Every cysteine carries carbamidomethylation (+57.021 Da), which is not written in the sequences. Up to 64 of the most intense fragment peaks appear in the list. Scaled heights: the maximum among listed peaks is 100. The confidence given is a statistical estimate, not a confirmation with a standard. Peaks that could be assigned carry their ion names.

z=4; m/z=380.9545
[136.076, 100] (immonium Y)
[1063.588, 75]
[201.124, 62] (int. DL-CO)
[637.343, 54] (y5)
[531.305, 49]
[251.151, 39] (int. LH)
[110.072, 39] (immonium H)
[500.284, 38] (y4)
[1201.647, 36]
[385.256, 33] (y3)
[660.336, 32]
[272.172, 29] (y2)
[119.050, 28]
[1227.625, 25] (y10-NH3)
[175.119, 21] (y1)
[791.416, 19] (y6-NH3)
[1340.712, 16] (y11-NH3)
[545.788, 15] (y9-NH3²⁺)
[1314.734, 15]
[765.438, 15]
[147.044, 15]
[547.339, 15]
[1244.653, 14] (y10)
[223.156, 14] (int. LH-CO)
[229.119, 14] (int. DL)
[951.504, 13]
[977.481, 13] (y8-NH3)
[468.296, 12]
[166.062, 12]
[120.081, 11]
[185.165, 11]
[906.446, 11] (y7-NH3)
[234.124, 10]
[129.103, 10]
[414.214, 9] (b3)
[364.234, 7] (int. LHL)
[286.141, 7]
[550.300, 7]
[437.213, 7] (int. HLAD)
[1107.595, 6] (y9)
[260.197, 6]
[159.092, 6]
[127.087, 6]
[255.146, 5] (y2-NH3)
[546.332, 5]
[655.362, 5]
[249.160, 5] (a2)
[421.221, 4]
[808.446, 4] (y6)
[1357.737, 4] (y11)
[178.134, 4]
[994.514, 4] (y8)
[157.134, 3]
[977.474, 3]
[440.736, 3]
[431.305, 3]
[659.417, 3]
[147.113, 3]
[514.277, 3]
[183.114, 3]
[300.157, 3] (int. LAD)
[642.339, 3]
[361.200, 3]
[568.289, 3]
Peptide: YLHLADK(+43.01)HDLPR, 0.75
Measured neutral mass: 1519.789 Da

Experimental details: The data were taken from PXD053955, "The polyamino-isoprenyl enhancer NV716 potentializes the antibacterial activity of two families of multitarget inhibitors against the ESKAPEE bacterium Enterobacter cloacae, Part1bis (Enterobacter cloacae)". The sample comes from Enterobacter cloacae. The sample: strain: ATCC 23355; material: cell lysate; extract: streptavidin enrichment of click-labelled proteins. Cleavage enzyme: trypsin. Mass spectrometer used: Q Exactive Plus. Fragment m/z values are singly charged equivalents where a charge could be assigned, and as recorded otherwise.